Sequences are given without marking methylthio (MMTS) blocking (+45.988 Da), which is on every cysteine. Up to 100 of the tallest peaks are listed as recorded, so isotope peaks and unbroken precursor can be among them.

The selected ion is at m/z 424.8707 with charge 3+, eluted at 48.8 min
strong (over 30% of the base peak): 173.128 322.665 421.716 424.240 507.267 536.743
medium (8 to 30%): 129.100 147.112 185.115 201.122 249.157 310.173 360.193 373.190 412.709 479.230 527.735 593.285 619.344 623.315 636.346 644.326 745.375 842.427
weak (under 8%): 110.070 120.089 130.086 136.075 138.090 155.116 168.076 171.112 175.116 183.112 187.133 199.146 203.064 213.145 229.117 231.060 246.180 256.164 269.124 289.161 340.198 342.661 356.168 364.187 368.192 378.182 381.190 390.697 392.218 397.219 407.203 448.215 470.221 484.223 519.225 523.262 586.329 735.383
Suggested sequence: SLDDPTHFANR (confidence 99%)
PTMs: none
Monoisotopic mass: 1271.5895 Da
Explained intensity: 63%
Cleavages seen: 9 of 10
Measured neutral mass: 1271.590 Da
Cleavage: one end was not made by the enzyme
Fragment assignments: y1 +R = 175.116 | y2 +N = 289.161 | y4 +FA = 507.267 | y5 +H = 644.326 | y5^2 = 322.665 | y6 +T = 745.375 | y6^2 = 373.190 | y7 +P = 842.427 | y7^2 = 421.716 | y8^2 +D = 479.230 | y9^2 +D = 536.743 | y10^2 +L = 593.285 | b2 +SL = 201.122 | y6-H2O^2 = 364.187 | y7-H2O^2 = 412.709 | y8-H2O^2 = 470.221 | y9-H2O^2 = 527.735 | b2-H2O = 183.112 | a2 = 173.128 | internal-LD = 229.117 | internal-DD = 231.060 | internal-HFA = 356.168 | H immonium = 110.070

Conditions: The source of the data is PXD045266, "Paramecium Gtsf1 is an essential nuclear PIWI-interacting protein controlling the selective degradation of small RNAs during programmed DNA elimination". The specimen is from Paramecium triaurelia. Sample details: strain: 51; material: whole cells; time: about 1.5 h before onset of autogamy; extract: anti-FLAG immunoprecipitation. Protease used: trypsin. Analysis was carried out on LTQ Orbitrap Elite.